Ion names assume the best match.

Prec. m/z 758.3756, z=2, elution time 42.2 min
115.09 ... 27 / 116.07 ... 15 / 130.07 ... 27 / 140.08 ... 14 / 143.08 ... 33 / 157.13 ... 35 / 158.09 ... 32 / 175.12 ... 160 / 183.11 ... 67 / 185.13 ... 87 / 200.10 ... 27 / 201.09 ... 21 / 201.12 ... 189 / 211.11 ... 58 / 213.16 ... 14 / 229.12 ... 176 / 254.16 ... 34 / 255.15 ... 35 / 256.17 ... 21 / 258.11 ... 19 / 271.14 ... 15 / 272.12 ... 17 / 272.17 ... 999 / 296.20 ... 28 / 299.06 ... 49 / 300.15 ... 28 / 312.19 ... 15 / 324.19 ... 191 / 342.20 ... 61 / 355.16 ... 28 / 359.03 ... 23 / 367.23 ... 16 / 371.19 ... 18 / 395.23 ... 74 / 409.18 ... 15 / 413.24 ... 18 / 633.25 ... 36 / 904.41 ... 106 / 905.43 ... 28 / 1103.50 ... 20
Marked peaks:
internal AA-CO 115.09
internal AA 143.08
internal LA-CO 157.13
y1-NH3 158.09
y1 175.12
internal LA 185.13
internal AQ 200.10
a2 201.12
b2-H2O 211.11
internal VL 213.16
b2 229.12
y2-H2O 254.16
y2-NH3 255.15
internal LAA 256.17
internal EQ 258.11
internal AAQ 271.14
y2 272.17
b3-H2O 324.19
b3 342.20
internal QPE 355.16
b4-H2O 395.23
b4 413.24
internal PEQYD 633.25
y7 904.41
y9 1103.50
Candidates:
1) EVLAAQPEQYDPR | almost certain, 99%
PTMs: none
Formula: C66H102N18O23
Theoretical neutral mass: 1514.7365 Da
Precursor error: +0.1 ppm
Explained intensity: 87%
Cleavages seen: 6 of 12
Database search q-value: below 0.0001
Residues the ladder does not order: E1-V2, A5-Q6, P7-D11

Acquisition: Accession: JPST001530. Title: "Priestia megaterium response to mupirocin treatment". Sample species: Priestia megaterium NBRC 15308 = ATCC 14581. The peptides come from proteins digested with trypsin. For these measurements the instrument was Q Exactive.